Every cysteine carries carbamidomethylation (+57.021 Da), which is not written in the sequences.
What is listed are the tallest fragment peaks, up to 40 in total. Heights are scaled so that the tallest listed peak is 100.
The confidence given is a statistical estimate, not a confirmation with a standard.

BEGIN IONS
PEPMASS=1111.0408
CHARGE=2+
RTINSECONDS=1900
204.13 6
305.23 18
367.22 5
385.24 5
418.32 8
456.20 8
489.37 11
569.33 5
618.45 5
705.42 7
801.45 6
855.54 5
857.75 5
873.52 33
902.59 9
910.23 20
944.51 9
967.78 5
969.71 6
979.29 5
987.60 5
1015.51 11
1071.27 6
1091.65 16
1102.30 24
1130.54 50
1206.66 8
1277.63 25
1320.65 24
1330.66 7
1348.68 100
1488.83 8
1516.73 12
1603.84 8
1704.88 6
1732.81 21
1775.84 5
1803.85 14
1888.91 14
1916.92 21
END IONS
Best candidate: ASEDGRGQTIDFAPASEALTGK 0.99
Modified residues: none
Monoisotopic mass: 2220.0659 Da
Error: +0.5 ppm
Intensity explained: 93%
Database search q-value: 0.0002
Order taken from the database: A1-E3, G5-Q8, T9-I10, P14-A15, G21-K22
Assignments:
| m/z | ion |
|---|---|
| 204.13 | y2 |
| 305.23 | y3 |
| 385.24 | b4-H2O |
| 418.32 | y4 |
| 489.37 | y5 |
| 618.45 | y6 |
| 705.42 | y7 |
| 801.45 | b8 |
| 855.54 | y9-H2O |
| 873.52 | y9 |
| 902.59 | b9 or b18^2 |
| 910.23 | y18^2 |
| 944.51 | y10 |
| 967.78 | y19^2 |
| 987.60 | a10 |
| 1015.51 | b10 |
| 1091.65 | y11 |
| 1102.30 | precursor-H2O^2 |
| 1130.54 | b11 |
| 1206.66 | y12 |
| 1277.63 | b12 |
| 1320.65 | a13 |
| 1330.66 | b13-H2O |
| 1348.68 | b13 |
| 1488.83 | a15 |
| 1516.73 | b15 |
| 1603.84 | b16 |
| 1704.88 | a17 |
| 1732.81 | b17 |
| 1775.84 | a18 |
| 1803.85 | b18 |
| 1888.91 | a19 |
| 1916.92 | b19 |

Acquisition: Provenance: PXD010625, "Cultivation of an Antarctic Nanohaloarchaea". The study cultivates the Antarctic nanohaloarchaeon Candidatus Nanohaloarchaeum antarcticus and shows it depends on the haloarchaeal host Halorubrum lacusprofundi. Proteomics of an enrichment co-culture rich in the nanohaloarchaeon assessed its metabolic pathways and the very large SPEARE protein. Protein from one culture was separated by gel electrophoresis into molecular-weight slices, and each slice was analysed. Recorded for this sample: run type: fraction series; organism: Candidatus Nanohaloarchaeum antarcticus with Halorubrum lacusprofundi (enrichment co-culture); material: cells (whole cell protein extract); extract: SDS-PAGE gel slice, in-gel trypsin digest; fraction: gel slice below 52 kDa. The protein sample was treated with trypsin for digestion. Measurements were performed with Orbitrap Fusion Lumos as the instrument. Fragment masses are of low resolution, good to about 0.5 m/z.